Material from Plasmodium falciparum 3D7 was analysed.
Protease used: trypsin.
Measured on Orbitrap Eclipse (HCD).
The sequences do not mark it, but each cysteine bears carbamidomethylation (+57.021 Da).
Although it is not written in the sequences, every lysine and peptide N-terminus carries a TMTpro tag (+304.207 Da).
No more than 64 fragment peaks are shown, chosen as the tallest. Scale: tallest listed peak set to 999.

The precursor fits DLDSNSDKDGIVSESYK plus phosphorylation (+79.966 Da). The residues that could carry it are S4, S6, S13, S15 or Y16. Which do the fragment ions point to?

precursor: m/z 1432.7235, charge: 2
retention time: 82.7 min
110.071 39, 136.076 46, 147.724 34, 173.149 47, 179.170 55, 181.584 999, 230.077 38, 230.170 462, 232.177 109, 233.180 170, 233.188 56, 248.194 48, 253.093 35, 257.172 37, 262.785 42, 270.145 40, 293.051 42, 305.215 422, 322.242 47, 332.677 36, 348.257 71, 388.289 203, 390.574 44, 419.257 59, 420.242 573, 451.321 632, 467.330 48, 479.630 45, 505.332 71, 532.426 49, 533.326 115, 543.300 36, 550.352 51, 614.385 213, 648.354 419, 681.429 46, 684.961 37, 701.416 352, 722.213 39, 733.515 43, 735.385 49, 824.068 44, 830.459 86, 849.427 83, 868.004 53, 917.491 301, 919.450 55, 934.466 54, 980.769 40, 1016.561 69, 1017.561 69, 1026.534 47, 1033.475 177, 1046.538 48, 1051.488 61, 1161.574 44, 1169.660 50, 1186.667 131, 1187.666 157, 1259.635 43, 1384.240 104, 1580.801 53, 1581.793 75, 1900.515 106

Result: site S6, DLDSNS[Phospho]DKDGIVSESYK. b4 at 735.385 and b5 at 849.427 will fit S6 but will not fit S4. With the modification on S6 there is a fit to y5 at 917.491 and y8 at 1186.667; with it on S13 there is not. The observation of y3 at 701.416, y5 at 917.491 and y8 at 1186.667 is consistent with S6 and inconsistent with S15.

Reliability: near certain
Peak labels: y1 = 451.321; y2 = 614.385; y3 = 701.416; y4 = 830.459; y5 = 917.491; y6 = 1016.561; y8 = 1186.667; b1 = 420.242; b2 = 533.326; b3 = 648.354; b4 = 735.385; b5 = 849.427; b7-98 = 1033.475; b9-98 = 1580.801; a2 = 505.332; imm. Y = 136.076; tag ion = 305.215; y6 isotope = 1017.561; y8 isotope = 1187.666; b9-98 isotope = 1581.793